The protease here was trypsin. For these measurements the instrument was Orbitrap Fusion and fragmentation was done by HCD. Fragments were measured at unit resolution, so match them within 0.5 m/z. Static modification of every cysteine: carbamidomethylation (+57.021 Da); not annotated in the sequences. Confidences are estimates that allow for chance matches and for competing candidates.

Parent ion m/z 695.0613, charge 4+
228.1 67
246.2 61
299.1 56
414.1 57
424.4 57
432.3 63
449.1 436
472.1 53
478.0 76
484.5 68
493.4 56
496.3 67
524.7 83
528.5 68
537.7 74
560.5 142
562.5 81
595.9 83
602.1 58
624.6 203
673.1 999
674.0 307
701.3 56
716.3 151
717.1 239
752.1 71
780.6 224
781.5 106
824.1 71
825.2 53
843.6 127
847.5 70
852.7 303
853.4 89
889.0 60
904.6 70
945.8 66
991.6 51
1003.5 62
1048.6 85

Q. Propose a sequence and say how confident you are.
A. SGTADSTGPNDAGSGASPGAAGSGPTSGDKSR (confidence 99%)

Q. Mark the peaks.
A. 673.1 y15^2, 852.7 y20^2, 780.6 y18^2, 624.6 y14^2, 716.3 y16^2, 560.5 y12^2, 843.6 y20-18^2, 1048.6 y11, 595.9 y13^2, 524.7 y11^2, 562.5 y5, 824.1 y19^2, 752.1 y17^2, 904.6 y9, 847.5 y8, 945.8 y22^2, 432.3 b5, 1003.5 b11, 246.2 b3, 424.4 y8^2, 299.1 b4-18, 701.3 y24^3, 991.6 y10

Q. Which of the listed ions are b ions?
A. b3, b5 and b11.

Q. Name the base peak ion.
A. m/z 673.1 is labelled y15^2, which refers to the last 15 residues (PGAAGSGPTSGDKSR), charge 2+.

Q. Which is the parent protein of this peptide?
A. Lipoprotein (BK022_19485, A0A1S1P2C3), residues 32 to 63.

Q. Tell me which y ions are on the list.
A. y5, y8, y9, y10, y11, y12, y13, y14, y15, y16, y17, y18, y19, y20, y22 and y24.